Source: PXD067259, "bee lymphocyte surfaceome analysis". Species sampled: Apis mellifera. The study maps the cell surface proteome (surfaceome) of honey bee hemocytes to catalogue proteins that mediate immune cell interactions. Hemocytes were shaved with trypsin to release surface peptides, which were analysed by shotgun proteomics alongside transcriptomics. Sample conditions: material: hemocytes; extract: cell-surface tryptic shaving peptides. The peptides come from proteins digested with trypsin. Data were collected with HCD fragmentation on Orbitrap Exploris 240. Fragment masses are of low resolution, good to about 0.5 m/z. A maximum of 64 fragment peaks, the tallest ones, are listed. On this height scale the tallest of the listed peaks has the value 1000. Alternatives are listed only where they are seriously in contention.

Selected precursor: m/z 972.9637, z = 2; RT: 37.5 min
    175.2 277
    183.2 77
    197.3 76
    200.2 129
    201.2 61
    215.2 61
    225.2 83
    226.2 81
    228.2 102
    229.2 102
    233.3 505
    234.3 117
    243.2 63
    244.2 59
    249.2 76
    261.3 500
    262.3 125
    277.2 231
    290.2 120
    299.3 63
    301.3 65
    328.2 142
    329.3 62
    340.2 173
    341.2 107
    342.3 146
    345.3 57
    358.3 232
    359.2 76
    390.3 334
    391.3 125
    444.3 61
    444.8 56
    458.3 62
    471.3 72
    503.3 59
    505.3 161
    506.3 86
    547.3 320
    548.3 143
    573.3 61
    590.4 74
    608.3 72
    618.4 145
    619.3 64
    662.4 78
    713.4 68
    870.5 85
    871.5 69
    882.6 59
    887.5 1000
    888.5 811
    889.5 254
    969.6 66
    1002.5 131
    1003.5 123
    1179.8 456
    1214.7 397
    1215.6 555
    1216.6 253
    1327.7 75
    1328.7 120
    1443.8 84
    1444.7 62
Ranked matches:
* LFELDLPDDPKDQEDR [99%]
Molecular formula: C84H129N21O32
Bonds covered: 11 of 15
Protein match: Vesicular integral-membrane protein VIP36 isoform X1 (552816, A0A7M7M5L3)
Protein positions: 264-279
Peak annotations: 175.2 [y1+], 233.3 [a2+], 243.2 [b2-H2O+], 261.3 [b2+], 290.2 [y2+], 390.3 [b3+], 391.3 [b3+ 13C], 503.3 [b4+], 547.3 [y4+], 548.3 [y4+ 13C], 590.4 [a5+], 618.4 [b5+], 619.3 [b5+ 13C], 662.4 [y5+], 870.5 [y7-NH3+], 887.5 [y7+], 1002.5 [y8+], 1214.7 [y10+], 1327.7 [y11+]